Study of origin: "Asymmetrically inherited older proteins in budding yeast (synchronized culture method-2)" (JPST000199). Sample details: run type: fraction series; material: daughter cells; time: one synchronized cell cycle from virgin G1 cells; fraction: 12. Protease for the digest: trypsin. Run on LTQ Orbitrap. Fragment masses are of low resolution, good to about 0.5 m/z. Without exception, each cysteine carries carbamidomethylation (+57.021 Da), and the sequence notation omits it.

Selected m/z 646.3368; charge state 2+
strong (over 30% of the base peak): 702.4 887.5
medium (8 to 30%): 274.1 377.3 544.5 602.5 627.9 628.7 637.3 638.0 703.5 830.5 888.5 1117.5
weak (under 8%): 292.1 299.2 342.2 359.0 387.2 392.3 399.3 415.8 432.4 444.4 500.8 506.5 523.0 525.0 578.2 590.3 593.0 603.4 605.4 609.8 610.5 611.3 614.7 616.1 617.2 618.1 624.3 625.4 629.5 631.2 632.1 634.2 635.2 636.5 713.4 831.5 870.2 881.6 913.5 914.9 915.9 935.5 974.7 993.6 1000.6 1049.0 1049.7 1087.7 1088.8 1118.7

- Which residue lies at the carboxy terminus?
  Arginine, symbol R.

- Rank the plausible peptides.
    GFSIGKPVESDR | almost certain

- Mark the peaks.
  * 605.4 = y5
* 702.4 = y6
* 830.5 = y7
* 415.8 = y7(2+)
* 887.5 = y8
* 1000.6 = y9
* 500.8 = y9(2+)
* 1087.7 = y10
* 544.5 = y10(2+)
* 292.1 = b3
* 590.3 = b6
* 1117.5 = b11
* 274.1 = b3-18
* 387.2 = b4-18
* 377.3 = y3 or a4
* 637.3 = parent-18(2+)
* 703.5 = y6 M+1
* 831.5 = y7 M+1
* 888.5 = y8 M+1
* 1088.8 = y10 M+1
* 1118.7 = b11 M+1

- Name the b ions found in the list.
  b3, b6 and b11.